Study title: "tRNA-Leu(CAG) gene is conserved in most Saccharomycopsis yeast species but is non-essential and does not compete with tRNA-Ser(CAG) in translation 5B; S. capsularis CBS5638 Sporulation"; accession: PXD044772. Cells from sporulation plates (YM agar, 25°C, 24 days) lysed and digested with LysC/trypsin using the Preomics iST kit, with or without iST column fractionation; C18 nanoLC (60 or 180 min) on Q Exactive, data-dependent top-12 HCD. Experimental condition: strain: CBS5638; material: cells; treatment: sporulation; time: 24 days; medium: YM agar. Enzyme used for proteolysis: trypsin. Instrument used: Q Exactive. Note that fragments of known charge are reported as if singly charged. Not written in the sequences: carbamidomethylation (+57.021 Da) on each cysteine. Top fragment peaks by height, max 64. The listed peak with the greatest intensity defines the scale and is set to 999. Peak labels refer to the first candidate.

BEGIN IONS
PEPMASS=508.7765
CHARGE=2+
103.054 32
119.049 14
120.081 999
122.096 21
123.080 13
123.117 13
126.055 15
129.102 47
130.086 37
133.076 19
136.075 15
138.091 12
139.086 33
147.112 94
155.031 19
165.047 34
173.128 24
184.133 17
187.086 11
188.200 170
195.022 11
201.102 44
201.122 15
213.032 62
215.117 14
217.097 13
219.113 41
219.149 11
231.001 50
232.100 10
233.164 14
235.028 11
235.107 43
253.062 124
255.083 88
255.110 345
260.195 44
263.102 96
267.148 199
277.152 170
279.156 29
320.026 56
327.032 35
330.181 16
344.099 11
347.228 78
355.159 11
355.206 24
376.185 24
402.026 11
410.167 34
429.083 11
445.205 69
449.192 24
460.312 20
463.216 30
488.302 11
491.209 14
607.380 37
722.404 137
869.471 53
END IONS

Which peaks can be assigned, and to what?
147.112 y1 +K, 260.195 y2 +I, 347.228 y3 +S, 460.312 y4 +I, 607.380 y5 +F, 722.404 y6 +D, 869.471 y7 +F, 410.167 b3 +FFD, 129.102 y1-H2O, 130.086 y1-NH3, 267.148 a2, 173.128 int IS-CO, 201.122 int IS, 235.107 int FD-CO, 263.102 int FD, 376.185 int DFI, 463.216 int DFIS, 120.081 F immonium

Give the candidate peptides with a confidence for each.
FFDFISIK - very high

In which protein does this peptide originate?
Alpha-mannosidase (DASC09_052720, A0AAV5QSU6, Saccharomycopsis crataegensis), residues 1094 to 1101.

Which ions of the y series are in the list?
y1, y2, y3, y4, y5, y6 and y7.

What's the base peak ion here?
The identity of the m/z 120.081 peak is F immonium: the immonium ion of phenylalanine.